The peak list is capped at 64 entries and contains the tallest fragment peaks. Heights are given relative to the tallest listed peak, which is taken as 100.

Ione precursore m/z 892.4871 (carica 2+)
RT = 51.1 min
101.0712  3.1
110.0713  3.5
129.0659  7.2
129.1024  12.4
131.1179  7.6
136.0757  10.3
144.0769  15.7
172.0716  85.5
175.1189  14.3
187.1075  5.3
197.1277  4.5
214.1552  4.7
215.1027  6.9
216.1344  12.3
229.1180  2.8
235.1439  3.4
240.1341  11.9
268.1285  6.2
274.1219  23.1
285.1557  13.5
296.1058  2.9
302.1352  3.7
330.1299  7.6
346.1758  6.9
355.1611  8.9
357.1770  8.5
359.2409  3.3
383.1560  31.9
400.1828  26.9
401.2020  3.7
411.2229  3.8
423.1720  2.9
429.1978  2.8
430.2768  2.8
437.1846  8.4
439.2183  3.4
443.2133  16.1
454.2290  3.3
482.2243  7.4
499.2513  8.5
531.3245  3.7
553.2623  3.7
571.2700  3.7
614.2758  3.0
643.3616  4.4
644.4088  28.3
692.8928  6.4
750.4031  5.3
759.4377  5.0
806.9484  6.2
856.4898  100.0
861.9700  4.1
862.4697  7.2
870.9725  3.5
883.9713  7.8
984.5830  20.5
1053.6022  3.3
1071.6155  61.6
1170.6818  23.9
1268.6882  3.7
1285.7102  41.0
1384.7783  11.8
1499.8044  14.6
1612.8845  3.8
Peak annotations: immonium Q 101.0712; a_1 144.0769; b_1 172.0716; y_1 175.1189; int VS 187.1075; int DV 215.1027; int SK 216.1344; int ID 229.1180; b_2-NH3 268.1285; b_2 285.1557; int DVS 302.1352; int DVD 330.1299; y_3 359.2409; b_3-NH3 383.1560; b_3 400.1828; int VDVS 401.2020; int DVDV 429.1978; y_4 430.2768; int IDVD 443.2133; b_4-NH3 482.2243; b_4 499.2513; y_5 531.3245; b_5 614.2758; y_12 2+ 643.3616; y_6 644.4088; y_13 2+ 692.8928; y_14 2+ 750.4031; y_7 759.4377; y_15 2+ 806.9484; y_8 856.4898; parent-NH3 2+ 883.9713; y_9 984.5830; y_10-H2O 1053.6022; y_10 1071.6155; y_11 1170.6818; y_12-NH3 1268.6882; y_12 1285.7102; y_13 1384.7783; y_14 1499.8044; y_15 1612.8845
Leading candidate: [+43.0058]-QIDVDVSKPDLTAALR
Chance of being right: 99%
Molecular formula: C76H130N22O27; Calculated monoisotopic mass: 1782.9476 Da; Precursor mass error: +6.8 ppm; Intensity explained: 80%; Cleavages seen: 14 of 15; Organism: Homo sapiens; Measured neutral mass: 1782.960 Da

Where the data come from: The sample was sourced from Homo sapiens. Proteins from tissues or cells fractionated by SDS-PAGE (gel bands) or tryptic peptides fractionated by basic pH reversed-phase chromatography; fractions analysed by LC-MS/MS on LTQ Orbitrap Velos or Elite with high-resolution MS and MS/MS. The sample: clinical group: histologically normal; time: adult; material: lung; extract: basic reversed-phase peptide fractionation; method: basic reversed-phase fractionation, LTQ Orbitrap Velos; fraction: 23. The method of fragmentation was HCD.